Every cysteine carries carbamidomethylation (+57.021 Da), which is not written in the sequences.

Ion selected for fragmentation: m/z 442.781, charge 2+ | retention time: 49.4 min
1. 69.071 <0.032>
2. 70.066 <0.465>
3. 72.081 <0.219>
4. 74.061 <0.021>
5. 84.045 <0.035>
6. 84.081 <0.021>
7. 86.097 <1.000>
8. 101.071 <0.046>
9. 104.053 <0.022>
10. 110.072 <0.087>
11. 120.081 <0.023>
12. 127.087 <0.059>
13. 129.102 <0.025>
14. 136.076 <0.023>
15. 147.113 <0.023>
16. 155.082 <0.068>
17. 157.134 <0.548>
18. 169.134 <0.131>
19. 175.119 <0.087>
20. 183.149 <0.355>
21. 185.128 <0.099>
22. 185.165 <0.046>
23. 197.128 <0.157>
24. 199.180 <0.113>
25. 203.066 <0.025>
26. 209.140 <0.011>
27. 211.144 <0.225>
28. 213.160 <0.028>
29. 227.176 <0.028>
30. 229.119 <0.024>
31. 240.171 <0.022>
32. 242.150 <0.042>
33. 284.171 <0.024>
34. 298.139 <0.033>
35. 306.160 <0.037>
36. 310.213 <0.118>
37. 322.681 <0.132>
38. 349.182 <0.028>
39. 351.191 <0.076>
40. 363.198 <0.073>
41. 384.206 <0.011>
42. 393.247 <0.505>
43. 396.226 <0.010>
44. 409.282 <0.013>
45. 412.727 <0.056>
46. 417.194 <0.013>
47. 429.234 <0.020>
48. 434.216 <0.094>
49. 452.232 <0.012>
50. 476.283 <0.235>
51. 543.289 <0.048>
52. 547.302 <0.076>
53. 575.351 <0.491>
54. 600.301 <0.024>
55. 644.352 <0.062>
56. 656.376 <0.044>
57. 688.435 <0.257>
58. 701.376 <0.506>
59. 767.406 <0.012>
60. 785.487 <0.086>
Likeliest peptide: VPIVLTSR
Confidence: confident
Modified residues: none
Elemental formula: C40H73N11O11
Calculated mass: 883.5491 Da
Backbone bonds with an ion: 6 of 7
Measured neutral mass: 883.547 Da
Order taken from the database: T6-S7
Peak labels: 86.097 imm L/I, 393.247 y7²⁺, 575.351 y5, 70.066 imm P, 183.149 internal PI-CO, 688.435 y6, 476.283 y4, 211.144 internal PI, 72.081 imm V, 197.128 b2, 169.134 a2, 310.213 b3, 175.119 y1, 785.487 y7, 363.198 y3, 185.165 internal IV-CO, 213.160 internal IV, 74.061 imm T, 409.282 b4
Another precursor seems to contribute: AIGPIQMR [z=2] - 185.128 b2, 242.150 b3, 306.160 y2, 434.216 y3, 547.302 y4, 644.352 y5, 701.376 y6

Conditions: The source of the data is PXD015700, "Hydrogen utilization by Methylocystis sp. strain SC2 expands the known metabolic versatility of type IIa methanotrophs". Source species: Methylocystis hydrogenophila. Experimental condition: strain: SC2; material: cells. The enzyme used for digestion was trypsin. Instrument of acquisition: Q Exactive.